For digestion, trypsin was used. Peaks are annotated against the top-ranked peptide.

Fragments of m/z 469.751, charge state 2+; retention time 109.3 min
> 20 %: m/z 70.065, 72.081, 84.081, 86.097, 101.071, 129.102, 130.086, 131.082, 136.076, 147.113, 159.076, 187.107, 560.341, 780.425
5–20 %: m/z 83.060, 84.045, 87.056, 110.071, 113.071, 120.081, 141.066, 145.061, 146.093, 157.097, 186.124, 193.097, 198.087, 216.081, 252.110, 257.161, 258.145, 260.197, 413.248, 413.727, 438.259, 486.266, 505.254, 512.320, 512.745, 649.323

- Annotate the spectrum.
  147.113 -> y1 +K | 260.197 -> y2 +L | 560.341 -> y5 +AQT | 780.425 -> y7 +GY | 159.076 -> b2 +AS | 129.102 -> y1-18 | 130.086 -> y1-17 | 141.066 -> b2-18 | 198.087 -> b3-18 | 131.082 -> a2 | 84.045 -> imm Q-17 | 84.081 -> imm K-17 | 86.097 -> imm L/I | 101.071 -> imm Q | 136.076 -> imm Y

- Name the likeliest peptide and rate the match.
  1) ASGYAQTLK | 98%

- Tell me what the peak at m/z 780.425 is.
  m/z: 780.425 | Ion: y7 | Description: the last 7 residues (GYAQTLK), charge 1+